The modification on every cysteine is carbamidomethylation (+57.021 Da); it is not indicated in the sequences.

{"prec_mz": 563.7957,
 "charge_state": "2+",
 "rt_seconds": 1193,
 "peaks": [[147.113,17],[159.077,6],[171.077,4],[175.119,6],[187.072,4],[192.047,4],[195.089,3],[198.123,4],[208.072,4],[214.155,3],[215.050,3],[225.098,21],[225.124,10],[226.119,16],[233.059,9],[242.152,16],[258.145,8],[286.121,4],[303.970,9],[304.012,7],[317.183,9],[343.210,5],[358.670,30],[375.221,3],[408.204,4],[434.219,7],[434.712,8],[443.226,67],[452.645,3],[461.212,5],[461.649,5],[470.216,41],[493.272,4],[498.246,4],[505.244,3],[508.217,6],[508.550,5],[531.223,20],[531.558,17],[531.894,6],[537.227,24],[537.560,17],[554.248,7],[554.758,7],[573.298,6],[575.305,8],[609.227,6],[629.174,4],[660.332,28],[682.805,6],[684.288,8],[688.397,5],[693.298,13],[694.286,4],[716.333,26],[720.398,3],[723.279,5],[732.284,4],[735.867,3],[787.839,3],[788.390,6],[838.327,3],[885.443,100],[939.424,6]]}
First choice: LQPQSTEPAR 99%
PTMs: none; Chemical formula: C47H79N15O17; Error: -0.9 ppm; Cleavages seen: 6 of 9; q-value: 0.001; Observed mass: 1125.577 Da
Identified fragments:
175.12	y1
343.21	y3
573.30	y5
660.33	y6
788.39	y7
885.44	y8
443.23	y8++
242.15	b2
434.22	y8-H2O++
434.71	y8-NH3++
498.25	y9-H2O++
225.12	b2-NH3
214.16	a2

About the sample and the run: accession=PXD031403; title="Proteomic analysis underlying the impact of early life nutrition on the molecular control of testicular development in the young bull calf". The material is from Bos taurus. Recorded for this sample: material: testes parenchyma. Proteolysis: trypsin. Instrument: Q Exactive; fragmentation: HCD.